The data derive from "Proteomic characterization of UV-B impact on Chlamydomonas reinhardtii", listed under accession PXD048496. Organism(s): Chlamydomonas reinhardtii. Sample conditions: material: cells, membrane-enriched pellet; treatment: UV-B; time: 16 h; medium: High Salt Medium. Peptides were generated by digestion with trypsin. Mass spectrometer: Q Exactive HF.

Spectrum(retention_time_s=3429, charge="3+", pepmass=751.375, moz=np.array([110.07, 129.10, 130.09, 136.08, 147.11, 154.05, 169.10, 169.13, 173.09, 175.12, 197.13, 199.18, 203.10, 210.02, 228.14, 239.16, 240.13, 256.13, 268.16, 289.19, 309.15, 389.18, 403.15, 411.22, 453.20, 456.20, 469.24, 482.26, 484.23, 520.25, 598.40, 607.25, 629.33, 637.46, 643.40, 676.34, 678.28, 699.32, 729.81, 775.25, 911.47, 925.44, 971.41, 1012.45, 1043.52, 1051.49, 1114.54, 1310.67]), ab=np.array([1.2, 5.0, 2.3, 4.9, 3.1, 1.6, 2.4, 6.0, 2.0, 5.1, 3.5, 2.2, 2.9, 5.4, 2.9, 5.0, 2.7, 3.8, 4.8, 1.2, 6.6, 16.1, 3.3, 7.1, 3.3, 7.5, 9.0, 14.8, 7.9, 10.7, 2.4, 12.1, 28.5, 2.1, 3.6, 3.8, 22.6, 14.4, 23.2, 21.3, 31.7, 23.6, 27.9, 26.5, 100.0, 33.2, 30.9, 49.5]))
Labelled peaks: y(1) = 147.11; y(3) = 411.22; y(4) = 482.26; y(5) = 629.33; y(9) = 1043.52; y(10) = 1114.54; y(12) = 1310.67; b(2) = 203.10; b(7) = 699.32; y(1)-H2O = 129.10; y(1)-NH3 = 130.09; b(3)-H2O = 256.13; internal AP = 169.10; internal PV-CO = 169.13; internal TA = 173.09; internal PV = 197.13; internal AAP = 240.13; internal APV = 268.16; internal PQTAA = 469.24; Y immonium = 136.08
Interpretation: TTAAEPQTAAPVAAEDVFAYTK
Conf.: probable, 90%
Elemental formula: C100H154N24O35
Theoretical neutral mass: 2251.1008 Da
Bond coverage: 9 of 21
From protein: Light-harvesting complex stress-related protein 3.1, chloroplastic (LHCSR3.1, P0DO19)
Location: 32-53
Order not shown by the fragments: A3-Q7, T8-A10, P11-V12, A14-V17, Y20-T21